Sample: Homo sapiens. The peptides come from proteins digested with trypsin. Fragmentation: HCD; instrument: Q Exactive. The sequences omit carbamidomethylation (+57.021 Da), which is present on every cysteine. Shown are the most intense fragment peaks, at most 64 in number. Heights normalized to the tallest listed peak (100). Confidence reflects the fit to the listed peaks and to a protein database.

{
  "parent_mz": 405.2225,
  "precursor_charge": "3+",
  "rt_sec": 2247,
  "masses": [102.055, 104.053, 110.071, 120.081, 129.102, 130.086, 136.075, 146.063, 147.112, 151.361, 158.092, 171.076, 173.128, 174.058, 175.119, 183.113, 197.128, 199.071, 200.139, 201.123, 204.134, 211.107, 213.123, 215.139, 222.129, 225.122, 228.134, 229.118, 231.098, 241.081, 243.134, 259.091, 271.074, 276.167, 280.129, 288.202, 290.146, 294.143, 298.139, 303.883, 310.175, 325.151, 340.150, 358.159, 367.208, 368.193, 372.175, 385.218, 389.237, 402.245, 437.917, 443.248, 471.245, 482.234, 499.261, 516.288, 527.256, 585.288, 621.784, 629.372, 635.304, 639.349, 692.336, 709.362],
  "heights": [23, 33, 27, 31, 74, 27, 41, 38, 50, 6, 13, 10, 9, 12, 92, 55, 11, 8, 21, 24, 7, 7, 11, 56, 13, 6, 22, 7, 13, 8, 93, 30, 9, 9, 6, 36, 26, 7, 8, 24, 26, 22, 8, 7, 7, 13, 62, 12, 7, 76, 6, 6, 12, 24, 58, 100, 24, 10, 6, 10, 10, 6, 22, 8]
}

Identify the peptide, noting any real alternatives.
1) LEEVNLNNIR 99%

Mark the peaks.
E immonium 102.06; y1-NH3 158.09; y1 175.12; NL-CO internal 200.14; EV-CO internal 201.12; EV-H2O internal 211.11; a2 215.14; b2-H2O 225.12; NL internal 228.13; EV internal 229.12; EE-CO internal 231.10; EE-H2O internal 241.08; b2 243.13; EE internal 259.09; y2 288.20; EEV-H2O internal 340.15; EEV internal 358.16; b3 372.18; y3-NH3 385.22; y3 402.25; a4 443.25; b4 471.25; y4-NH3 499.26; y4 516.29; b5 585.29; y5 629.37